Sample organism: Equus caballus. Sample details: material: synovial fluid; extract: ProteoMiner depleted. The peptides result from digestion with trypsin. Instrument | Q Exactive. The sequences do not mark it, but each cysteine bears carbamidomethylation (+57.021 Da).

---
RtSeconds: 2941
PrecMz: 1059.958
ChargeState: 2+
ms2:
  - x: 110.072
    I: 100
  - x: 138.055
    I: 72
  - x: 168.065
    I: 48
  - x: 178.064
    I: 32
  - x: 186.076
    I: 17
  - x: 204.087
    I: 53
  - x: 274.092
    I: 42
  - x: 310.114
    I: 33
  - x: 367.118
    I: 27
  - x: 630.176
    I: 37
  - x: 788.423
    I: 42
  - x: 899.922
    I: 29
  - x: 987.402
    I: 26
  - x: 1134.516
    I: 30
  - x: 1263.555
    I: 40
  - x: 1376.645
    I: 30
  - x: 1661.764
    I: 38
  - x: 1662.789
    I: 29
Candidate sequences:
- CCHGDLLECADDRADLAK (0.90)
PTMs: only the fixed ones; Bond coverage: 7 of 17; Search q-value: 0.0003; Neutral mass: 2117.901 Da; Peptide ends: one end was not made by the enzyme; Stretches of unproven order: G4-D5, C9-D11, D12-K18
Identified fragments: 788.423: y7; 1134.516: y10; 1263.555: y11; 1376.645: y12; 1661.764: y15; 899.922: y16 2+; 630.176: b5; 310.114: int(HGD); 110.072: imm(H)